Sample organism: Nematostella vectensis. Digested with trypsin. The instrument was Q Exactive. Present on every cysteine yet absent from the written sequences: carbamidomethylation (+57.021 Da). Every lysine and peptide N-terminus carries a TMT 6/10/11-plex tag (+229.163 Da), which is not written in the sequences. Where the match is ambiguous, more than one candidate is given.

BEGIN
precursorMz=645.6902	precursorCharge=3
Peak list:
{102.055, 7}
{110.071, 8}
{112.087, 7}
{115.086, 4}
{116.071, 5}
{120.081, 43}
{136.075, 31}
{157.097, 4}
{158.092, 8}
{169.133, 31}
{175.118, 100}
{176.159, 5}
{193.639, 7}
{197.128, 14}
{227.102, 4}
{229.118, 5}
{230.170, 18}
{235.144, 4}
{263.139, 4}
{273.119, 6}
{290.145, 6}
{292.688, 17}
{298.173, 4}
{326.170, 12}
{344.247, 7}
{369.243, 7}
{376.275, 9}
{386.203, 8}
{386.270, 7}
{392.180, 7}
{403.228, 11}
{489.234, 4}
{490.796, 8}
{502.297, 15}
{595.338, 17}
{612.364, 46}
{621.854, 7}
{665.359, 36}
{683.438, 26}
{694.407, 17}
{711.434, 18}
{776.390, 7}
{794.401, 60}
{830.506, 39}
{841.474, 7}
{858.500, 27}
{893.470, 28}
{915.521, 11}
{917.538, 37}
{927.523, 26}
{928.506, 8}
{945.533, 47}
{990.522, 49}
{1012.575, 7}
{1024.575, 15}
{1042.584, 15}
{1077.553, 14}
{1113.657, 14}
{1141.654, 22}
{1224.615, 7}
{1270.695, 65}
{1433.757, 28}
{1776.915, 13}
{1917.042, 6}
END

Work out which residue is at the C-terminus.
Arginine, i.e. R.

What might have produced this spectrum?
RPEVFSPVEYVLDR - very strong

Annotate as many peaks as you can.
{"Imm-E": 102.055, "Imm-R-NH3": 112.087, "Imm-F": 120.081, "Imm-Y": 136.075, "y1-NH3": 158.092, "int(PV-CO)": 169.133, "y1": 175.118, "b1++": 193.639, "int(PV)": 197.128, "int(PE)": 227.102, "int(EV)": 229.118, "intact tag": 230.170, "int(YV-CO)": 235.144, "int(YV)": 263.139, "y2-NH3": 273.119, "y2": 290.145, "b3-NH3++": 298.173, "int(PEV)": 326.170, "y3-NH3": 386.203, "b1": 386.270, "int(VEY)": 392.180, "y3": 403.228, "int(PVEY)": 489.234, "y4": 502.297, "b3-NH3": 595.338, "b3": 612.364, "y5": 665.359, "a4": 683.438, "b4-NH3": 694.407, "b4": 711.434, "y6-H2O": 776.390, "y6": 794.401, "a5": 830.506, "b5-NH3": 841.474, "b5": 858.500, "y7": 893.470, "a6": 917.538, "b6-H2O": 927.523, "b6-NH3": 928.506, "b6": 945.533, "y8": 990.522, "b7-H2O": 1024.575, "b7": 1042.584, "y9": 1077.553, "a8": 1113.657, "b8": 1141.654, "y10": 1224.615, "b9": 1270.695, "b10": 1433.757}

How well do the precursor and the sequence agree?
m/z calculated: 645.6894. Resulting error: +1.2 ppm.

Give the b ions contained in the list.
b1, b3, b4, b5, b6, b7, b8, b9 and b10.

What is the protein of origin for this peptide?
Uncharacterized protein (NEMVEDRAFT_v1g241555, A7RYG2), residues 664 to 677.

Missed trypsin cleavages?
No missed sites.